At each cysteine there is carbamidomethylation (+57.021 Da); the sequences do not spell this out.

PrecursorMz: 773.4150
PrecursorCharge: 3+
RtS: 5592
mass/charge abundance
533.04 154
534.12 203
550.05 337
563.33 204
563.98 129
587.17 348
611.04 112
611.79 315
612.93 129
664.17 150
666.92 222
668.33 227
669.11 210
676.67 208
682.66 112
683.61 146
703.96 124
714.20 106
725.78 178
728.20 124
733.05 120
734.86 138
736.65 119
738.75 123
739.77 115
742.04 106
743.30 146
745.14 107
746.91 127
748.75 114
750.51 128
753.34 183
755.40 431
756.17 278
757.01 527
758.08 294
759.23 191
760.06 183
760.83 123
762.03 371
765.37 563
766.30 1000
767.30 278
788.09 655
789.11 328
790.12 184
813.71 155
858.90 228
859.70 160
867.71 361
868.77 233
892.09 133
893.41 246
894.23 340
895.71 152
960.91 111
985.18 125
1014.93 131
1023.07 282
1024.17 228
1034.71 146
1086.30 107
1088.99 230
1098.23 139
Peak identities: 611.79 is y12++ | 766.30 is y15++ +PVL
Candidates:
1. MLELGMIPVLPSFSGNVPAAFK | 0.60

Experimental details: Digest: trypsin. Peptide fragmentation: CID. Expect fragment mass errors of up to 0.5 m/z.